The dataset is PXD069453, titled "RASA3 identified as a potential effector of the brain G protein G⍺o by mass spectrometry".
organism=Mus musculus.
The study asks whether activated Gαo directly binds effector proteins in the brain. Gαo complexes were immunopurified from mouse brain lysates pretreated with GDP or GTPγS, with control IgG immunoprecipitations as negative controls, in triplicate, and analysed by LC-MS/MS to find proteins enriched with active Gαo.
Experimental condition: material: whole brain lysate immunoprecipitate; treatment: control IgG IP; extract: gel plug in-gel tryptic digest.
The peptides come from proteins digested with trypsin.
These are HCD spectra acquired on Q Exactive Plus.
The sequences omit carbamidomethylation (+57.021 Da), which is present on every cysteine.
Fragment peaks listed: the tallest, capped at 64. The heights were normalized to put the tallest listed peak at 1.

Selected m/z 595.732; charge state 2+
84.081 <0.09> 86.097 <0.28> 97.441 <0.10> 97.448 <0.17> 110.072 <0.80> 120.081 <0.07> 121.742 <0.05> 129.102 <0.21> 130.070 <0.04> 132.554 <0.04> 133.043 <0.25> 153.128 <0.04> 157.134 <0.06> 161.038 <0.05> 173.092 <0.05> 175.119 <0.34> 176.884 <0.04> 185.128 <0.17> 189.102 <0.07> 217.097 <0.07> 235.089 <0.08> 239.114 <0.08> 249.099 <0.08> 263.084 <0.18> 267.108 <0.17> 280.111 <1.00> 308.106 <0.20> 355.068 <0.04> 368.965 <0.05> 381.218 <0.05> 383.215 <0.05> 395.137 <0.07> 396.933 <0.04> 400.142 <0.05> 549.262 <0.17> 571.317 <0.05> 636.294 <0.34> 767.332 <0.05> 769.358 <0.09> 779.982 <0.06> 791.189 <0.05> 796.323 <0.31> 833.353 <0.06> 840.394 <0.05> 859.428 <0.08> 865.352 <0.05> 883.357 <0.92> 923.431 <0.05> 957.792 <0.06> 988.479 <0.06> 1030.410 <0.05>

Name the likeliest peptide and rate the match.
- CFSCSSASER	firm

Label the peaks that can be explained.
{"a2+": 280.111, "y8+": 883.357, "y1+": 175.119, "y6+": 636.294, "y7+": 796.323, "a1+": 133.043, "b2+": 308.106, "y5+": 549.262, "b3+": 395.137, "F immonium": 120.081, "y8-H2O+": 865.352}